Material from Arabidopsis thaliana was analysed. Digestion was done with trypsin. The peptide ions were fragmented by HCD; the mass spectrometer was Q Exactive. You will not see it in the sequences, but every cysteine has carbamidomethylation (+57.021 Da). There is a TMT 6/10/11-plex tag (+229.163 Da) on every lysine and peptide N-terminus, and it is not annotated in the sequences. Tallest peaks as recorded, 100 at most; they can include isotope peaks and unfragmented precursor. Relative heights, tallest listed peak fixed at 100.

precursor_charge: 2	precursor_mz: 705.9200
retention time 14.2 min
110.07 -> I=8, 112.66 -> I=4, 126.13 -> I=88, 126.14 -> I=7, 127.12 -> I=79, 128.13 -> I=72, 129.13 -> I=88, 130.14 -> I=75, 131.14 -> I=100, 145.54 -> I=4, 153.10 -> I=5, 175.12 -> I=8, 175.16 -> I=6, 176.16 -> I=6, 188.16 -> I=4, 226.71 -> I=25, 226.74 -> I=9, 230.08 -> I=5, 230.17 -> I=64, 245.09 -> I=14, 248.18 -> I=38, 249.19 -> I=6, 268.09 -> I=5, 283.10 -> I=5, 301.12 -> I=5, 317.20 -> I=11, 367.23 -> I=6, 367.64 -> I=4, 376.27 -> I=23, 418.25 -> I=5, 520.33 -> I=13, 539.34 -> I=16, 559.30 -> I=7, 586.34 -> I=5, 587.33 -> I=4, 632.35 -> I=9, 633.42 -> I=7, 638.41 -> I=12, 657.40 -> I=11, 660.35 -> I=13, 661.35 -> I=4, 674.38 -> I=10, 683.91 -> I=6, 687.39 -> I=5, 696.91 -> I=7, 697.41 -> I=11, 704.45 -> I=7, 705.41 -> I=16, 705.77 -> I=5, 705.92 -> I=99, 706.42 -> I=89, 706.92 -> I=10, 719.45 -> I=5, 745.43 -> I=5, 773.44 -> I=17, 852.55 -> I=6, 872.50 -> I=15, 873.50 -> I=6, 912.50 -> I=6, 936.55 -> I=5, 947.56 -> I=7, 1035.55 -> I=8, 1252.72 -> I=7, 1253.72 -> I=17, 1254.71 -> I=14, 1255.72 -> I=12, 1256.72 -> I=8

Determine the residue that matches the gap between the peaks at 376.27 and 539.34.
The distance between the peaks is 163.07, which fits the residue mass of tyrosine (Y), 163.06.

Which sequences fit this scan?
SNQTIVYK
Match confidence: 99%

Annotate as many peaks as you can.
{"376.27": "y1", "539.34": "y2", "638.41": "y3", "852.55": "y5", "317.20": "b1", "559.30": "b3", "660.35": "b4", "773.44": "b5", "872.50": "b6", "1035.55": "b7", "418.25": "y5-NH3 2+", "632.35": "a4", "696.91": "p-H2O 2+", "697.41": "p-NH3 2+", "705.92": "p 2+", "230.17": "intact tag", "126.13": "reporter", "127.12": "reporter", "128.13": "reporter", "129.13": "reporter", "130.14": "reporter", "131.14": "reporter", "661.35": "b4 isotope", "706.42": "p 2+ isotope", "706.92": "p 2+ 2nd isotope", "873.50": "b6 isotope"}